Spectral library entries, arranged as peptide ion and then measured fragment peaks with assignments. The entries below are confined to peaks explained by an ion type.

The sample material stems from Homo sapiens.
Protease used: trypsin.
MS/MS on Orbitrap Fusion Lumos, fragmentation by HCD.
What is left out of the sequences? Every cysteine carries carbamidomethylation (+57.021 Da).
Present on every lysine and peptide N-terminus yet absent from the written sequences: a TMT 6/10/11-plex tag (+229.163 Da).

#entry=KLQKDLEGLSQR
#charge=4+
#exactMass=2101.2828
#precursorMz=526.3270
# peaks
1) (158.091, 8) "y_1-NH3"
2) (175.118, 39) "y_1"
3) (230.169, 32) "tag ion"
4) (294.217, 12) "b_1++"
5) (350.760, 10) "b_2++"
6) (390.211, 7) "y_3"
7) (414.789, 6) "b_3++"
8) (434.290, 100) "b_5+++"
9) (471.984, 16) "b_6+++"
10) (514.998, 25) "b_7+++"
11) (521.826, 14) "precursor-H2O++++"
12) (522.075, 28) "precursor-NH3++++"
13) (522.323, 19) "precursor-NH3++++ M+1"
14) (534.006, 31) "b_8+++"
15) (534.341, 34) "b_8+++ M+1"
16) (560.315, 28) "y_5"
17) (571.702, 20) "b_9+++"
18) (600.713, 14) "b_10+++"
19) (601.045, 17) "b_10+++ M+1"
20) (643.388, 17) "b_11+++"
21) (643.723, 27) "b_11+++ M+1"
22) (689.356, 13) "y_6"
23) (701.901, 7) "y_10++"
24) (758.441, 11) "y_11++"
25) (758.938, 13) "y_11++ M+1"
26) (800.504, 12) "b_8++"
27) (802.440, 41) "y_7"
28) (917.471, 8) "y_8"
END
Estimated probability: 99%